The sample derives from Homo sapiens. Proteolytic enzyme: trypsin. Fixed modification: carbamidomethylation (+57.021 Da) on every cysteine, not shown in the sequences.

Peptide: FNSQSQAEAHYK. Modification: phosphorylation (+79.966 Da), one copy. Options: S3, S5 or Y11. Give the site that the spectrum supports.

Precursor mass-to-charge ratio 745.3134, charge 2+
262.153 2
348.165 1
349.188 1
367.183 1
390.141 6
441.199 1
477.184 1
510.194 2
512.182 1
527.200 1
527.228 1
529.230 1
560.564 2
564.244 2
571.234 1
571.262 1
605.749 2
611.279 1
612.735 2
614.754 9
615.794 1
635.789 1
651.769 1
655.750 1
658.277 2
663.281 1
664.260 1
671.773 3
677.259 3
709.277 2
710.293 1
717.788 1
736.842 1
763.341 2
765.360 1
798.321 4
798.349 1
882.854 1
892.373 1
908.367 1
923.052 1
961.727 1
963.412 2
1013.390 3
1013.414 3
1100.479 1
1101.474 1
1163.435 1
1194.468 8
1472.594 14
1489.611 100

The modification sits at Y11, so the peptide is FNSQSQAEAHY[Phospho]K. With the modification on Y11 there is a fit to y2 at 390.141, b5 at 564.244 and y6 at 798.321; with it on S5 there is not. A fit to y2 at 390.141, y6 at 798.321 and y8 at 1013.414 is obtained with Y11 and not with S3.

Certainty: almost certain, 99%
Ion assignments:
390.141 → y2
527.200 → y3
798.321 → y6
1013.414 → y8
571.234 → y9 2+
614.754 → y10 2+
671.773 → y11 2+
564.244 → b5
763.341 → b7
892.373 → b8
963.412 → b9
1100.479 → b10
709.277 → y5-H2O
908.367 → y7-H2O
605.749 → y10-H2O 2+
1489.611 → parent
1101.474 → b10 13C